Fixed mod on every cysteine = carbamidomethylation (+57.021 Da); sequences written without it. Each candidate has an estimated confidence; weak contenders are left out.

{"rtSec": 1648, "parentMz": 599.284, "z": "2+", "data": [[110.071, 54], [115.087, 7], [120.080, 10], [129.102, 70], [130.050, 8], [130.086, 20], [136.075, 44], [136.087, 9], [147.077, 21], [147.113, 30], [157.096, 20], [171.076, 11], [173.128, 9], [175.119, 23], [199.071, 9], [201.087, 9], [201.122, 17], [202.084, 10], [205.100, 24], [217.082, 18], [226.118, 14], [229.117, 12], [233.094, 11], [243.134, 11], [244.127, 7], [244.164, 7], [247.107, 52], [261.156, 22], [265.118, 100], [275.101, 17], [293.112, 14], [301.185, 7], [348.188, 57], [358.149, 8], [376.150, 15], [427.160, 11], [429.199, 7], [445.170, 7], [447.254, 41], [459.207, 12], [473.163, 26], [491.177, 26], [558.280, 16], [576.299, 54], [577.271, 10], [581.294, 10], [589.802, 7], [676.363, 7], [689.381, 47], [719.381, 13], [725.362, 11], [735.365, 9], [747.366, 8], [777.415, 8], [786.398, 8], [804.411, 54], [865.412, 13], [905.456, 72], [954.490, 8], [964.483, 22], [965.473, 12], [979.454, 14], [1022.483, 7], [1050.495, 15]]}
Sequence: EYTDLEVSNK - 99%
Calculated mass: 1196.5561 Da | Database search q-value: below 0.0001 | Protein: Reticulon-4 (Rtn4, Q99P72) | Position in protein: 860-869 | Organism: Mus musculus | Stretches of unproven order: E1-Y2
Peaks accounted for:
147.113 → y1
261.156 → y2
348.188 → y3
447.254 → y4
576.299 → y5
689.381 → y6
804.411 → y7
905.456 → y8
293.112 → b2
129.102 → y1-H2O
130.086 → y1-NH3
244.127 → y2-NH3
558.280 → y5-H2O
786.398 → y7-H2O
1050.495 → y9-H2O
275.101 → b2-H2O
376.150 → b3-H2O
491.177 → b4-H2O
265.118 → a2
199.071 → int. TD-H2O
201.122 → int. DL-CO
217.082 → int. TD
229.117 → int. DL
243.134 → int. LE
459.207 → int. TDLE
136.075 → imm(Y)

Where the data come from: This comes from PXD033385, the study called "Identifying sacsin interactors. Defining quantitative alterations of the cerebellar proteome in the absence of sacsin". The study's record names Homo sapiens and Mus musculus. Sample conditions: strain: C57BL/6; material: cerebellum; genotype: Sacs knockout; extract: whole tissue lysate (8 M urea); method: Orbitrap Exploris 480. The protease used was trypsin. MS/MS fragmentation: HCD.